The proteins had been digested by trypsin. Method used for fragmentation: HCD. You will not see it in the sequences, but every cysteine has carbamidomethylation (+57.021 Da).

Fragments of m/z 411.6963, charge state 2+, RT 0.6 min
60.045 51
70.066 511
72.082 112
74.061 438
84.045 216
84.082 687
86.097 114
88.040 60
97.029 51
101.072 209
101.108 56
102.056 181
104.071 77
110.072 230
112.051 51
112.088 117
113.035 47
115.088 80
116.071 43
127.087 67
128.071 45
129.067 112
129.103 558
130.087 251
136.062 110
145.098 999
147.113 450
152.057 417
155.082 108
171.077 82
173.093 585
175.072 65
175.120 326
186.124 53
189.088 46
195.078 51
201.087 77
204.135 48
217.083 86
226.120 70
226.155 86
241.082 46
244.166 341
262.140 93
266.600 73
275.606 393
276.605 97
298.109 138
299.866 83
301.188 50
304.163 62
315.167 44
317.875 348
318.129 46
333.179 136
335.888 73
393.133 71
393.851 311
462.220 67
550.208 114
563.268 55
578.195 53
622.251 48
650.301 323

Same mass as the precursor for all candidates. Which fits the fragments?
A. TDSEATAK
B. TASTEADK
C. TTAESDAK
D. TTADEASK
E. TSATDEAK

Answer: B

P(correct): 99%
Peak assignments: 60.045: imm. S, 74.061: a1, 84.045: imm. E-H2O, 84.082: imm. K-NH3, 88.040: imm. D, 101.108: imm. K, 102.056: imm. E, 129.103: y1-H2O, 130.087: y1-NH3, 145.098: a2, 147.113: y1, 155.082: b2-H2O, 173.093: b2, 262.140: y2, 315.167: y3-H2O, 318.129: int(STE), 333.179: y3, 462.220: y4, 563.268: y5, 650.301: y6